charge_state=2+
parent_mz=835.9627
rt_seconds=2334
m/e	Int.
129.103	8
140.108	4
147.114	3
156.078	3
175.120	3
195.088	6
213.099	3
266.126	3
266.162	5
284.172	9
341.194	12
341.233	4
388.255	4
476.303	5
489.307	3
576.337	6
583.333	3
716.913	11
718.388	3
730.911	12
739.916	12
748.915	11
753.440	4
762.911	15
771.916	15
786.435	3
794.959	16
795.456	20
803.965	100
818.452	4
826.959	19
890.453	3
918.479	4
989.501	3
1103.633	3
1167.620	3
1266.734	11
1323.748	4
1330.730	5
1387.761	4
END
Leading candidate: ALRYPM[+15.9949]AVGLNKGHK, 99%
Molecular formula: C74H123N23O19S
Theoretical neutral mass: 1669.9086 Da
Intensity explained: 57%
Bonds covered: 7 of 14
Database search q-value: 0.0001
Taxon: Homo sapiens
Measured neutral mass: 1669.911 Da
Peak annotations:
* 147.114 = y1
* 284.172 = y2
* 341.194 = y3
* 583.333 = y5
* 753.440 = y7
* 1167.620 = y11
* 341.233 = b3
* 918.479 = b8
* 1330.730 = b12
* 1387.761 = b13
* 762.911 = b14(2+)
* 129.103 = y1-H2O
* 266.162 = y2-H2O
* 1103.633 = y11-CH4SO
* 1266.734 = b12-CH4SO
* 803.965 = precursor-CH4SO(2+)
* 826.959 = precursor-H2O(2+)

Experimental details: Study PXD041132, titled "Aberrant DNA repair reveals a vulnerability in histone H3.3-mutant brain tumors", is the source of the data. Sample source (organism): Homo sapiens. Sample conditions: strain: U2OS; material: cells (histone gel bands from total extract). The digest was prepared with trypsin. Instrument: Q Exactive HF (fragmentation by HCD).